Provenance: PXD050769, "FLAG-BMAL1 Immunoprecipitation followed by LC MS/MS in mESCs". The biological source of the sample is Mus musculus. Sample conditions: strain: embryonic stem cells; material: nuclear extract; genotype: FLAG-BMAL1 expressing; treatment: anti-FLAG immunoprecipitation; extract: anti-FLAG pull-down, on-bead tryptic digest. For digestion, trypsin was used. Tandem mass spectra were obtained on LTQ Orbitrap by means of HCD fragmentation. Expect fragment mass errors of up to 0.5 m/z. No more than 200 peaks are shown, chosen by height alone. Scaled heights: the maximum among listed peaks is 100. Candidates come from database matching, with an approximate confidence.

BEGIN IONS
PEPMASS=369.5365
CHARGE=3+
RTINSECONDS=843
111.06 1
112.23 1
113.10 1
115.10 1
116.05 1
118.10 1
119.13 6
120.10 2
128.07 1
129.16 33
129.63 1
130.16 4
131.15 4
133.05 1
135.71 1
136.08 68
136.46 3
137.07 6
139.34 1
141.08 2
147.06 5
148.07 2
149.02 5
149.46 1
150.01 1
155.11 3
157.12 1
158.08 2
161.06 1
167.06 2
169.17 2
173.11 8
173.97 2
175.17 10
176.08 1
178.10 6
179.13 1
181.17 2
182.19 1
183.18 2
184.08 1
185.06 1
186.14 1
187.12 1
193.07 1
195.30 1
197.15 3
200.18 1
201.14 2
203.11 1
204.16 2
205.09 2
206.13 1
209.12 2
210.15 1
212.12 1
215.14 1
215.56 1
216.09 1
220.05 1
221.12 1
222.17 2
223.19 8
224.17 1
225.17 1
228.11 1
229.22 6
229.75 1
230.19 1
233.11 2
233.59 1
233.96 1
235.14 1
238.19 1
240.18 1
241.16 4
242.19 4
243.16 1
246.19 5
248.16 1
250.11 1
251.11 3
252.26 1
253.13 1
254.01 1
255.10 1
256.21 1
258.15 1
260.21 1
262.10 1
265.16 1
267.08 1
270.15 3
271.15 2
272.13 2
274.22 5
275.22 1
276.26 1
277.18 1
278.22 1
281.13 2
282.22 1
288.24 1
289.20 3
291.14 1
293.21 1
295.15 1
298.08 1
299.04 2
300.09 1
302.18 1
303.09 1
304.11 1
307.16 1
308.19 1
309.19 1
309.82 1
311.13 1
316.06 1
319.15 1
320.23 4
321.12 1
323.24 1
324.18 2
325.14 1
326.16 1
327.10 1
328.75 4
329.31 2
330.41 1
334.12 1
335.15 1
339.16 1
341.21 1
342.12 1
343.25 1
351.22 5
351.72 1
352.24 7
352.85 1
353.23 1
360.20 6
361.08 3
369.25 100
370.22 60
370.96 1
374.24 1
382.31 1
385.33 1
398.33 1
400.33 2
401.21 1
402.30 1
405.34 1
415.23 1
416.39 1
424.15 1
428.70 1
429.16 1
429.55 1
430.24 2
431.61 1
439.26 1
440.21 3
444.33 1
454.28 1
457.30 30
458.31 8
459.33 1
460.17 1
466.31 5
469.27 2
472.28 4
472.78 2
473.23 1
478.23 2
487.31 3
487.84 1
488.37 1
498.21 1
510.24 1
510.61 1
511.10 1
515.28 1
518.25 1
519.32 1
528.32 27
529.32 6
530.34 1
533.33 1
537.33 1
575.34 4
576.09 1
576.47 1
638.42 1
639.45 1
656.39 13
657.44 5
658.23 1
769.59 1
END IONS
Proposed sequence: YSSIKAPANR
Estimated probability: 99%
Not ruled out: none
Modifications: none; Chemical formula: C48H79N15O15; Calculated monoisotopic mass: 1105.5880 Da; Precursor mass error: -0.3 ppm; Share of listed intensity explained: 31%; Protein match: BCLAF1 and THRAP3 family member 3 (Bclaf3, A2AG58); Location: 329-338; Order not fixed by the main ion series: S3-I4
Matched peaks: 175.17 [y(1)+] | 289.20 [y(2)+] | 360.20 [y(3)+] | 457.30 [y(4)+] | 229.22 [y(4)++] | 528.32 [y(5)+] | 656.39 [y(6)+] | 328.75 [y(6)++] | 472.28 [y(9)++] | 251.11 [b(2)+] | 233.11 [b(2)-H2O+] | 223.19 [a(2)+] | 136.08 [imm Y] | 458.31 [y(4)+ 13C] | 529.32 [y(5)+ 13C] | 657.44 [y(6)+ 13C]